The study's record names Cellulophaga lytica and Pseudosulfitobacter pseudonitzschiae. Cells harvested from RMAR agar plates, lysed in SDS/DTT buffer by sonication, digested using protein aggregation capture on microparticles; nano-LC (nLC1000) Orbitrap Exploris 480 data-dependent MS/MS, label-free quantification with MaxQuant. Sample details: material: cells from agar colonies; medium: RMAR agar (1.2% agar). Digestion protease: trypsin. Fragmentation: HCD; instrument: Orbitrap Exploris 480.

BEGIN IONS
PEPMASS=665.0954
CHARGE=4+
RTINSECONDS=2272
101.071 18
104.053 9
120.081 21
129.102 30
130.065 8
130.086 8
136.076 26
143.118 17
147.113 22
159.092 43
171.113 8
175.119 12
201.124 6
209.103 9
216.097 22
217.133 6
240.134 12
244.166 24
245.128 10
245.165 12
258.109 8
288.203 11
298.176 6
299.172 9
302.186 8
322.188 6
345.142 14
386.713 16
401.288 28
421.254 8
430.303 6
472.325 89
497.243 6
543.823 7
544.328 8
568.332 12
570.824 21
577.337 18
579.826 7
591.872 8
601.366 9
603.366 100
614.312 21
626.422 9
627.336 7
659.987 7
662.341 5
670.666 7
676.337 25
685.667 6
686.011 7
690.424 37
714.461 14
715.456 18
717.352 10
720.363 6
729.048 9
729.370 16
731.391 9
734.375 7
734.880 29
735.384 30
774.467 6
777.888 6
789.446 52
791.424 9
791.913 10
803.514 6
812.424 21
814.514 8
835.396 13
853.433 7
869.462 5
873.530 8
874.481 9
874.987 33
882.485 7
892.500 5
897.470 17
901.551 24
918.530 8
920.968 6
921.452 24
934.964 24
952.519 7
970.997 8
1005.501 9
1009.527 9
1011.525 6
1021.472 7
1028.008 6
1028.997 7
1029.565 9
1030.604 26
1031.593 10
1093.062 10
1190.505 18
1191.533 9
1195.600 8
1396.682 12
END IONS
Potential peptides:
1. TNEKPFFGIGKDKDAGYWMALIR: secure
Modifications: none | Formula: C123H185N31O33S | Monoisotopic mass: 2656.3472 Da | Precursor error: +2.0 ppm | Bond coverage: 17 of 22 | Species: Cellulophaga lytica | Observed mass: 2656.352 Da
What each peak is:
175.119 → y1
288.203 → y2
401.288 → y3
472.325 → y4
603.366 → y5
302.186 → y5 2+
789.446 → y6
952.519 → y7
1009.527 → y8
1195.600 → y10
662.341 → y11 2+
812.424 → y14 2+
897.470 → y16 2+
970.997 → y17 2+
1093.062 → y19 2+
729.048 → y19 3+
216.097 → b2
345.142 → b3
717.352 → b6
921.452 → b8
853.433 → b16 2+
934.964 → b17 2+
1028.008 → b18 2+
685.667 → b18 3+
386.713 → y6-NH3 2+
143.118 → internal GI-CO
171.113 → internal GI
217.133 → internal PF-CO
245.128 → internal PF
104.053 → M immonium
120.081 → F immonium
136.076 → Y immonium
159.092 → W immonium